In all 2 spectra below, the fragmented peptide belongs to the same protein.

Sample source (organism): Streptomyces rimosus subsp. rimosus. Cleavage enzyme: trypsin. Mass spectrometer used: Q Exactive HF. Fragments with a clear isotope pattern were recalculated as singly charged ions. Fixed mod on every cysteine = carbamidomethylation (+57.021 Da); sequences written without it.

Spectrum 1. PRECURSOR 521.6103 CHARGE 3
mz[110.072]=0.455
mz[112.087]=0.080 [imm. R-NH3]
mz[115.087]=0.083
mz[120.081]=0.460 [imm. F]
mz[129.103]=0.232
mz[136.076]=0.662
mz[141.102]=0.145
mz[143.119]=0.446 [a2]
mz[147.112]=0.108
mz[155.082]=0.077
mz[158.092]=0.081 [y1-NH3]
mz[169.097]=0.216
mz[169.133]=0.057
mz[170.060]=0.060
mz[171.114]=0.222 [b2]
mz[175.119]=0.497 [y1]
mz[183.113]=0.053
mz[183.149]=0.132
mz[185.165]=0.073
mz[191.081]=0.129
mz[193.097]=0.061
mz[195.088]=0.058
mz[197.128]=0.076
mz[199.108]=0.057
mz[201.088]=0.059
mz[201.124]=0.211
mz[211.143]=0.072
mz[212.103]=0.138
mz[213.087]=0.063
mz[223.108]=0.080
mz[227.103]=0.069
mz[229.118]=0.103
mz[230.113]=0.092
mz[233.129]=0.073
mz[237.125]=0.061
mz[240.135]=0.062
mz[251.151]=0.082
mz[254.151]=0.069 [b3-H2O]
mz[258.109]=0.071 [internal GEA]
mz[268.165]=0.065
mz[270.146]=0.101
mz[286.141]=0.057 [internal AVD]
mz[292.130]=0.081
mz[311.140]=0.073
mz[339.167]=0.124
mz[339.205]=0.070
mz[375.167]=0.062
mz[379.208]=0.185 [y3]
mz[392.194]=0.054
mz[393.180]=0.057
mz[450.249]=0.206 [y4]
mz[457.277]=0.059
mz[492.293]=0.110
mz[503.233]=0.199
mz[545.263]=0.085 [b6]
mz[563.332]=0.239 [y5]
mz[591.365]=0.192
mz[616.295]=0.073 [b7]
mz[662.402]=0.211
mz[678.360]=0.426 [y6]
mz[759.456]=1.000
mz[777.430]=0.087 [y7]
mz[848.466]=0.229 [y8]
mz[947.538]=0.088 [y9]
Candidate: AVTSGEAVAVDLAGFR
Match confidence: firm

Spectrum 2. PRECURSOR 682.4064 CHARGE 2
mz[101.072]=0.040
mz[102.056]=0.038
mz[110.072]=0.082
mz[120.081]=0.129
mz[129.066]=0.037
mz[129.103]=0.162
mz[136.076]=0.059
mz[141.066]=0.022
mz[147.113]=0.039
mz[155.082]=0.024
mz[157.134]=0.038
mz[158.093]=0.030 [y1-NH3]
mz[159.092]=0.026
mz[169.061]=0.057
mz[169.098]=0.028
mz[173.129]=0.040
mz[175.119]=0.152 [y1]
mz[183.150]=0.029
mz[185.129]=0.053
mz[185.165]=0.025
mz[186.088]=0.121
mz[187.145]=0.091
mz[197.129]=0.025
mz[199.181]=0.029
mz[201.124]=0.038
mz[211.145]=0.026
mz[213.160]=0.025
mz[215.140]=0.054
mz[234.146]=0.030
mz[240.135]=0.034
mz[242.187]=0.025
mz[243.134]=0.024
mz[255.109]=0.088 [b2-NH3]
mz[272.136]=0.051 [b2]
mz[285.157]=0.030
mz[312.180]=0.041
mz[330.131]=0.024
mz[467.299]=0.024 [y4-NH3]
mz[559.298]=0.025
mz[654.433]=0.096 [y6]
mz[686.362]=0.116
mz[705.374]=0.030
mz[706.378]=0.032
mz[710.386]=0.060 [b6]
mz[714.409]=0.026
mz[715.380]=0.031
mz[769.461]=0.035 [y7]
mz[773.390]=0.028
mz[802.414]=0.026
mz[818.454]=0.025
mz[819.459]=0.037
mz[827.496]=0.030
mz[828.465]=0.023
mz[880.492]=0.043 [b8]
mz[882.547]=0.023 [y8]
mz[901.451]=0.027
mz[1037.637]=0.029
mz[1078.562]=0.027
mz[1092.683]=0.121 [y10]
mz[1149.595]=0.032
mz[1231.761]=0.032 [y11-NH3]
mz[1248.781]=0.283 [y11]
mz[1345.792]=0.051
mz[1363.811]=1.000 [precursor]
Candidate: DRPLLDAVPVIR
Match confidence: firm

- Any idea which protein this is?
  Lipid kinase BmrU (bmrU, A0ABY3YV39).

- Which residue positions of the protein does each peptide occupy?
  DRPLLDAVPVIR (108-119), AVTSGEAVAVDLAGFR (330-345).

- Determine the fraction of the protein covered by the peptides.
  Of the 516 residues in the protein, the peptides cover 28, or 5%.